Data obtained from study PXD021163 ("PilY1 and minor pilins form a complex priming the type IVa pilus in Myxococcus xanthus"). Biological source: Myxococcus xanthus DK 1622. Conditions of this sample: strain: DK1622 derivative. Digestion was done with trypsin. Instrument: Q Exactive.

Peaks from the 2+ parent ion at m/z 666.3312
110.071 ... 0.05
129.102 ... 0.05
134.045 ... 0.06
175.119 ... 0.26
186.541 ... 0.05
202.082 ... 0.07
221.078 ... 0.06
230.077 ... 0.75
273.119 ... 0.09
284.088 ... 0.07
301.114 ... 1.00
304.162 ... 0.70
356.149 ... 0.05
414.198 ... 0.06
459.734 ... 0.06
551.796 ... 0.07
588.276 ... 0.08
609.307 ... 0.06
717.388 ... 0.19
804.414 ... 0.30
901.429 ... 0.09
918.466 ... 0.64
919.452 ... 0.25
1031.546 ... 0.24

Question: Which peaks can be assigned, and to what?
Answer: {"175.119": "y1 +R", "304.162": "y2 +E", "717.388": "y6", "804.414": "y7 +S", "918.466": "y8 +N", "459.734": "y8^2", "1031.546": "y9 +I", "551.796": "y10^2 +A", "609.307": "y11^2 +D", "230.077": "b2 +ND", "301.114": "b3 +A", "414.198": "b4 +I", "901.429": "y8-NH3", "284.088": "b3-NH3", "202.082": "a2", "273.119": "a3"}

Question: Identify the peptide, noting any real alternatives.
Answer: {"NDAINSGLKDER": "99%"}